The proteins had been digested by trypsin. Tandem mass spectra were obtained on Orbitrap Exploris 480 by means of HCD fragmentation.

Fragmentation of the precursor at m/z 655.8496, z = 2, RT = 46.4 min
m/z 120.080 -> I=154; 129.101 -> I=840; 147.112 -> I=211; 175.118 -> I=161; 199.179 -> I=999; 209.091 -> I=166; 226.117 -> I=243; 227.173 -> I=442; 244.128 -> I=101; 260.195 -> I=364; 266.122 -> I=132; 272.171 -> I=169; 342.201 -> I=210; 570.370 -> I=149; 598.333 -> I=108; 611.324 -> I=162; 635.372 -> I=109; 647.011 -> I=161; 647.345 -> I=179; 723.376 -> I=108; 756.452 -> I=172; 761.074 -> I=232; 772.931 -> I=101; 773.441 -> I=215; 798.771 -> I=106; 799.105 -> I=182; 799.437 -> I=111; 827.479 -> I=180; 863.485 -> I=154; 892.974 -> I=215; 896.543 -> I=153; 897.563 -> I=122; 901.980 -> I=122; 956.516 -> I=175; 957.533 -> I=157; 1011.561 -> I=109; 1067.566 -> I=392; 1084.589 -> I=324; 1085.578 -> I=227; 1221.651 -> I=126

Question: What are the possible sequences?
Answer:
1. DKGFEVFLDLK (prob. 90%)

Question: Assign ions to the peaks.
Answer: [(147.112, "y(1)"), (260.195, "y(2)"), (635.372, "y(5)"), (863.485, "y(7)"), (1067.566, "y(9)"), (598.333, "y(10)++"), (244.128, "b(2)"), (129.101, "y(1)-H2O"), (226.117, "b(2)-H2O"), (647.345, "prec-NH3++"), (342.201, "internal LDL"), (120.080, "Imm-F")]

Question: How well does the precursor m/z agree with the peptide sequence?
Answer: m/z (calc) = 655.8532; error = -5.5 ppm.